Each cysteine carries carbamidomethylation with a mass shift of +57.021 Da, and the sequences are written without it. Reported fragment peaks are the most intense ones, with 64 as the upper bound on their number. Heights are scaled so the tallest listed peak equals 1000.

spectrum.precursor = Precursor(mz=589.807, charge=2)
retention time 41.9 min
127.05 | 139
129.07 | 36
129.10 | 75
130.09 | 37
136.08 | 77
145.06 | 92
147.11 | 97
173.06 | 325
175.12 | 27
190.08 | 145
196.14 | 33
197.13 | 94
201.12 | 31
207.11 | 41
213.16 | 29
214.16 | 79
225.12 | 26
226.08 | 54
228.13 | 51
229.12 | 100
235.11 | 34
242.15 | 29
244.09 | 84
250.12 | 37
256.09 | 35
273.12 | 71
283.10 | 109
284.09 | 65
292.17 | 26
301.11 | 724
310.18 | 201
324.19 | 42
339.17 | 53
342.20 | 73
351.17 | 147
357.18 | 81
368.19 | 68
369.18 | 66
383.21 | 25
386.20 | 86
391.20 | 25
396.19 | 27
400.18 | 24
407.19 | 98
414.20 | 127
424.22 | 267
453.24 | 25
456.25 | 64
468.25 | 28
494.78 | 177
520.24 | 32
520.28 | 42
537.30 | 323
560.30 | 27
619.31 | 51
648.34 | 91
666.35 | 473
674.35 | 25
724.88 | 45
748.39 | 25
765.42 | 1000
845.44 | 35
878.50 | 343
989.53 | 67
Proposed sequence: GDQIVELNYK
How sure: 99%
Formula: C52H83N13O18 | Matched intensity: 82% | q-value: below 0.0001 | Precursor neutral mass: 1177.599 Da | Residues whose order the peaks leave open: G1-D2
Assignments: 765.42: y6+; 301.11: b3+; 666.35: y5+; 878.50: y7+; 173.06: b2+; 537.30: y4+; 424.22: y3+; 310.18: y2+; 494.78: y8-H2O++; 414.20: b4+; 283.10: b3-H2O+; 229.12: internal VE; 407.19: y3-NH3+; 147.11: y1+; 145.06: a2+; 648.34: y5-H2O+; 386.20: a4+; 244.09: internal DQ; 357.18: internal DQI; 214.16: internal QI-CO; 136.08: Y immonium; 129.10: y1-H2O+; 342.20: internal IVE; 273.12: a3+; 989.53: y8-NH3+; 284.09: b3-NH3+; 456.25: internal DQIV; 228.13: internal LN; 324.19: internal IVE-H2O; 520.28: y4-NH3+; 130.09: y1-NH3+; 520.24: internal ELNY; 201.12: internal VE-CO; 213.16: internal IV; 242.15: internal QI; 396.19: b4-H2O+; 292.17: y2-H2O+; 391.20: internal LNY; 748.39: y6-NH3+; 383.21: y6++

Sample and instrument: The study covers Sulfurospirillum multivorans and Sulfurospirillum cavolei NBRC 109482. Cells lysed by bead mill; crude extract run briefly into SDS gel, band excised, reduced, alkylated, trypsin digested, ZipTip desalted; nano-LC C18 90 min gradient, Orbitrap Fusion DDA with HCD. Sample details: material: cells; extract: crude extract, short SDS gel cleanup. Proteolysis: trypsin. Spectra from Orbitrap Fusion, fragmentation method HCD.